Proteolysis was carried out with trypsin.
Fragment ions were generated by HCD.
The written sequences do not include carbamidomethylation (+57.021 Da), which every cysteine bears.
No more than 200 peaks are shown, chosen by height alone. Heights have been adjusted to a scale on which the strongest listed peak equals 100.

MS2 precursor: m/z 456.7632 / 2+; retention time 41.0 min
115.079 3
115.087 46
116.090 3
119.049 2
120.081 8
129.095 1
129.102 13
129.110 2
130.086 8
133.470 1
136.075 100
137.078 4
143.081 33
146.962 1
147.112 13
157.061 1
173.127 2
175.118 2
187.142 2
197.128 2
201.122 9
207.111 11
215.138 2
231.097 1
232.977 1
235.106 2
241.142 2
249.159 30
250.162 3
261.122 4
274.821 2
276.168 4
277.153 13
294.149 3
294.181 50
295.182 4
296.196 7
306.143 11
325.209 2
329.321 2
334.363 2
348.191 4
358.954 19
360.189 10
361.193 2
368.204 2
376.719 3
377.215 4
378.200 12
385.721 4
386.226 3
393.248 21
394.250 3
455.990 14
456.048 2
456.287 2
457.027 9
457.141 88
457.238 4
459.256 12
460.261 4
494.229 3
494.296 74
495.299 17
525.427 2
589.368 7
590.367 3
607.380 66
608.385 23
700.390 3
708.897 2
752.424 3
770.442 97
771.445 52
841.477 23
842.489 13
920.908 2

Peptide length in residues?
8 residues long.

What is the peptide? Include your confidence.
AAYLTVFK
Conf.: high, 99%

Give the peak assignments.
ion	m/z
a2	115.09
a2+i	116.09
F immonium	120.08
y1-H2O	129.10
y1-NH3	130.09
Y immonium	136.08
Y immonium+i	137.08
b2	143.08
y1	147.11
TV-CO internal	173.13
LT-CO internal	187.14
LT-H2O internal	197.13
TV internal	201.12
AY-CO internal	207.11
LT internal	215.14
AY internal	235.11
y2-H2O	276.17
y2-NH3	277.15
y2	294.18
y2+i	295.18
b3	306.14
AYL internal	348.19
YLT-H2O internal	360.19
YLT-H2O internal+i	361.19
y6-H2O²⁺	376.72
y6-NH3²⁺	377.22
YLT internal	378.20
y6²⁺	385.72
y6²⁺+i	386.23
y3	393.25
y3+i	394.25
y4	494.30
y4+i	495.30
y5-H2O	589.37
y5-H2O+i	590.37
y5	607.38
y5+i	608.39
y6	770.44
y6+i	771.45
y7	841.48

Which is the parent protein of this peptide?
EF-hand calcium-binding domain-containing protein 7 (EFCAB7, A8K855), residues 41 to 48.

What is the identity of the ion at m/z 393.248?
The peak at m/z 393.248 is assigned to y3, which represents the last 3 residues (VFK), charge 1+.

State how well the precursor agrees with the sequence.
theoretical_mz=456.7631; error=+0.2 ppm.

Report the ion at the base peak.
At m/z 136.075: Y immonium, corresponding to the immonium ion of tyrosine.